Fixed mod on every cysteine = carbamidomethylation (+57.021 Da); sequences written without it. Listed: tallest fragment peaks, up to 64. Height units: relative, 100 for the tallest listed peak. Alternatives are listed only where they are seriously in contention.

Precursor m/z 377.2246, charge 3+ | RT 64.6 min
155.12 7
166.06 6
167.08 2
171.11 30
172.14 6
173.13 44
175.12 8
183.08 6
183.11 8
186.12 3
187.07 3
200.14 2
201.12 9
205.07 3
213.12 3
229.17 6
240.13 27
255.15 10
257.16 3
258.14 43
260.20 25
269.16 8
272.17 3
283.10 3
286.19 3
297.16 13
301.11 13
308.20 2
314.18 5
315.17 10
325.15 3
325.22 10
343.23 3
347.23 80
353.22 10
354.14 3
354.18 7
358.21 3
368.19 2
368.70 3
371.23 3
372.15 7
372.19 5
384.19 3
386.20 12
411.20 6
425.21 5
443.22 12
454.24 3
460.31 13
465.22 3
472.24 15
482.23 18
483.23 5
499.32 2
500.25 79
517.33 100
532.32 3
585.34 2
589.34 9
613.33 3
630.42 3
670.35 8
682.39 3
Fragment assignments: 517.33 [y(5)], 347.23 [y(3)], 500.25 [b(6)], 173.13 [int. IS-CO], 258.14 [int. GIS], 171.11 [int. GL], 240.13 [int. GIS-H2O], 260.20 [y(2)], 482.23 [b(6)-H2O], 460.31 [y(4)], 301.11 [int. DAGG], 297.16 [b(3)-H2O], 443.22 [b(5)], 386.20 [b(4)], 315.17 [b(3)], 201.12 [int. IS], 183.11 [b(2)-NH3], 670.35 [b(8)], 172.14 [a(2)], 425.21 [b(5)-H2O], 371.23 [int. LGIS], 187.07 [int. AD], 358.21 [a(4)], 613.33 [b(7)], 630.42 [y(6)], 200.14 [b(2)], 499.32 [y(5)-H2O], 368.19 [b(4)-H2O], 585.34 [a(7)]
Match: KADAGGLGISIK [99%]
Monoisotopic mass: 1128.6503 Da
Precursor mass error: +1.5 ppm
Matched intensity: 76%
Cleavages seen: 9 of 11
From protein: Alpha-1-syntrophin (Snta1, Q61234)
Neutral mass: 1128.652 Da
Order not fixed by the main ion series: K1-A2, I11-K12

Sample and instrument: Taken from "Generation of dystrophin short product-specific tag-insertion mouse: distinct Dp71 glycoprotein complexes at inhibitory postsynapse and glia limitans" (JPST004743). Species: Mus musculus. Peptides were produced with trypsin as the protease. The peptide ions were fragmented by HCD; the mass spectrometer was Q Exactive.